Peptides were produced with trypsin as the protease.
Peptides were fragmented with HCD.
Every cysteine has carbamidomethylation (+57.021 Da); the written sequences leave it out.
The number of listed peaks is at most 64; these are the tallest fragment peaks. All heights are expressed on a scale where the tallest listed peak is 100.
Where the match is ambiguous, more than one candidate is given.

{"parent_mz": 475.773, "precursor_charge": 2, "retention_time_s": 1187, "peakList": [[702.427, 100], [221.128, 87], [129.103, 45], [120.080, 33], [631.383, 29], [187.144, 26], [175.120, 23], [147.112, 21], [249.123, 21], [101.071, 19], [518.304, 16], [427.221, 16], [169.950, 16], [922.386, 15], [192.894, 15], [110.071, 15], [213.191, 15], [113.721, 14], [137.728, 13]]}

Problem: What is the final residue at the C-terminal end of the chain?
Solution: Arginine, R.

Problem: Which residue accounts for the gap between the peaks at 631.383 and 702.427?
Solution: Subtraction gives 71.044, which matches the residue mass of alanine (A) (71.037).

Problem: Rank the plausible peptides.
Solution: TFALNTKR
Chance of being right: 0.98
Other candidates: nothing close

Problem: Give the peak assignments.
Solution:
702.43,y6
221.13,a2
120.08,F immonium
631.38,y5
175.12,y1
249.12,b2
518.30,y4

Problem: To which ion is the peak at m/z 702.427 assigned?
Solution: The m/z 702.427 peak is y6, meaning the last 6 residues (ALNTKR), charge 1+.

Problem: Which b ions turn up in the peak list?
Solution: b2.

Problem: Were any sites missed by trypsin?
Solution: No cut occurred after K7, so the count is 1.